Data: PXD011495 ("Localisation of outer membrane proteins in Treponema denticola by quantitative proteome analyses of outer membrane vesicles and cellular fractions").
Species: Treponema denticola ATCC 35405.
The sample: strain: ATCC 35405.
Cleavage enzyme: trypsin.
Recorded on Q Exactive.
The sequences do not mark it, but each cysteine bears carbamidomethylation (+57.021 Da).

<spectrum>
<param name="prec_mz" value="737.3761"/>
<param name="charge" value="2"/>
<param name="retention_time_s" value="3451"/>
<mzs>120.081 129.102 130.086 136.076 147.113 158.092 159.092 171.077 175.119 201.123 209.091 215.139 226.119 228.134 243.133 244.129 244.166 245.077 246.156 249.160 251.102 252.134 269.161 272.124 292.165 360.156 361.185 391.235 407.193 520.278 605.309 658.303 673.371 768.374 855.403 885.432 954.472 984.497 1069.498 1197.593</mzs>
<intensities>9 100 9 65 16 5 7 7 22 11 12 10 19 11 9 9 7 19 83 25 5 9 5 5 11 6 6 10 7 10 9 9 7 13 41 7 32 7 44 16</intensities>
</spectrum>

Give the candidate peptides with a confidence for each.
LYKDVSYMLDAR (very high)

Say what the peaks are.
175.119 is y1; 246.156 is y2; 361.185 is y3; 605.309 is y5; 768.374 is y6; 855.403 is y7; 954.472 is y8; 1069.498 is y9; 1197.593 is y10; 520.278 is b4; 158.092 is y1-NH3; 249.160 is a2; 244.129 is internal KD; 251.102 is internal SY; 292.165 is internal YK; 360.156 is internal MLD; 407.193 is internal YKD; 136.076 is imm(Y)

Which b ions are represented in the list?
b4.